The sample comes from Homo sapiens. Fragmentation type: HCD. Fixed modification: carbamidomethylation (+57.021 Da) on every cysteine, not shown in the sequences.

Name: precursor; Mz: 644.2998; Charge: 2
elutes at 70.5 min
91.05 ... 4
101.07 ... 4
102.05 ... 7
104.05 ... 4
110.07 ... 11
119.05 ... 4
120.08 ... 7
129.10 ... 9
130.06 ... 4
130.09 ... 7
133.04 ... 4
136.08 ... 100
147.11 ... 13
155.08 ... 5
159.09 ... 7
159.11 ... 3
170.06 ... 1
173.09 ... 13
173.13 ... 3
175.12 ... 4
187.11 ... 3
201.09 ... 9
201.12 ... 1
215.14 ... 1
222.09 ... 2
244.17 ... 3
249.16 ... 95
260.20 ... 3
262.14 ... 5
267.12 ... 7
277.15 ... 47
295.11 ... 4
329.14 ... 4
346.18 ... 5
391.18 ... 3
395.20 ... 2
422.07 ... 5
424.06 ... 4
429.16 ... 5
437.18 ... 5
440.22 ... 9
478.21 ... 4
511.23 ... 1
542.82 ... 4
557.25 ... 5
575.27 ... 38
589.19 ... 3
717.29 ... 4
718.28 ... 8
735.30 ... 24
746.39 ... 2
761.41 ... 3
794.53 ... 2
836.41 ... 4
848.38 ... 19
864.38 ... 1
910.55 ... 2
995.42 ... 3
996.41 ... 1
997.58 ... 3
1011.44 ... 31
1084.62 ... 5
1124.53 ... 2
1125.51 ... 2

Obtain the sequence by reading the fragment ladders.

Precursor record: m/z 644.2998 | charge 2+ | neutral mass 1286.585 Da.

Stepping through the y ions from the C-terminus, beginning from water plus a proton (19.018):
y1 147.11: +128.09 = K
y2 262.14: +115.03 = D
y3 391.18: +129.04 = E
y4 478.21: +87.03 = S
y5 575.27: +97.06 = P
y6 735.30: +160.03 = C(+57.02)
y7 848.38: +113.08 = L/I
y8 1011.44: +163.06 = Y
y9 1124.53: +113.09 = L/I
Remainder from the last y ion to MH+: 163.06 = Y

b ions: N-terminus first, starting mass one proton (1.007):
b2 277.15: +276.14 = perhaps L/I + Y (order unknown)
b3 440.22: +163.07 = Y

The matching peptide is YLYLCPSEDK; 1286.585 Da is its calculated mass. Telling L from I takes more than these masses.

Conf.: secure
Fragment ions:
147.11 → y1+
262.14 → y2+
391.18 → y3+
478.21 → y4+
575.27 → y5+
735.30 → y6+
848.38 → y7+
1011.44 → y8+
1124.53 → y9+
277.15 → b2+
440.22 → b3+
129.10 → y1-H2O+
130.09 → y1-NH3+
557.25 → y5-H2O+
717.29 → y6-H2O+
718.28 → y6-NH3+
249.16 → a2+
429.16 → int. PSED
437.18 → int. YLC
102.05 → imm E
133.04 → imm C(cam)
136.08 → imm Y